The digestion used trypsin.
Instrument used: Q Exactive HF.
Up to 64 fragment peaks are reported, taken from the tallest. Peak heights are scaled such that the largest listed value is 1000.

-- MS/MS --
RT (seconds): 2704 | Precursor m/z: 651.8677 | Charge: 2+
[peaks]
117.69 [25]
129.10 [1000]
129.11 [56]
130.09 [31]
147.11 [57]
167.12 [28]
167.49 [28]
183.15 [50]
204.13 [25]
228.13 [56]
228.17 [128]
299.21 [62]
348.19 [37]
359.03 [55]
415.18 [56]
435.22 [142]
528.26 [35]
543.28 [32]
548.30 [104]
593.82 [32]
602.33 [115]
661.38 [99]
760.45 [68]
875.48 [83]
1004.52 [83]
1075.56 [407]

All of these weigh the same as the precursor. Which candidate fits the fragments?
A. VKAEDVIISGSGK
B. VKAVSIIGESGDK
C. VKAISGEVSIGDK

A: VKAEDVIISGSGK. How many b and y ions match? 14 for A, 6 for B and 6 for C.

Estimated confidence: very high
Assigned peaks:
y1: 147.11
y2: 204.13
y4: 348.19
y5: 435.22
y6: 548.30
y7: 661.38
y8: 760.45
y9: 875.48
y10: 1004.52
y11: 1075.56
y12^2+: 602.33
b2: 228.17
b3: 299.21
b5: 543.28
y1-H2O: 129.10
y1-NH3: 130.09
y12-NH3^2+: 593.82
internal AEDV: 415.18